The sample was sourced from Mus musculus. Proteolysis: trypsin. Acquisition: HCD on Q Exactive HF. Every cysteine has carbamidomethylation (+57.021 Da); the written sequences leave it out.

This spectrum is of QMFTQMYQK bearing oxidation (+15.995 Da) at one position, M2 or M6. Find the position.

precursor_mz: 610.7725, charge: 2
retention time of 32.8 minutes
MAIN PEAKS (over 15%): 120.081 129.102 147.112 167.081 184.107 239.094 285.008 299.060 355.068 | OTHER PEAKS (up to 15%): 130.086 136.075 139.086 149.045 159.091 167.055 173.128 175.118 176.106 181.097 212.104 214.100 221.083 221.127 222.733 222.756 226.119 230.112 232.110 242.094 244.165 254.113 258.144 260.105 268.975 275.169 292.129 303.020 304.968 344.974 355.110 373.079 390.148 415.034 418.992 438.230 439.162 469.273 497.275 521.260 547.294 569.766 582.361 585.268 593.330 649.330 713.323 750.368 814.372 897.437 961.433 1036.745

Answer: M6 (QMFTQM[Oxidation]YQK). The ions y4 at 585.268, y5 at 713.323 and y6 at 814.372 fit M6 and not M2.

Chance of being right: 0.99
Interpreted peaks: 120.08 -> Imm-F | 129.10 -> y1-H2O | 147.11 -> y1 | 130.09 -> y1-NH3 | 897.44 -> y7-CH4SO | 136.08 -> Imm-Y | 258.14 -> y2-NH3 | 242.09 -> b2-H2O | 232.11 -> a2 | 750.37 -> y6-CH4SO | 713.32 -> y5 | 585.27 -> y4 | 438.23 -> y3 | 275.17 -> y2 | 814.37 -> y6 | 961.43 -> y7 | 439.16 -> internal QM[Oxidation]Y | 260.11 -> b2 | 390.15 -> b3-NH3 | 649.33 -> y5-CH4SO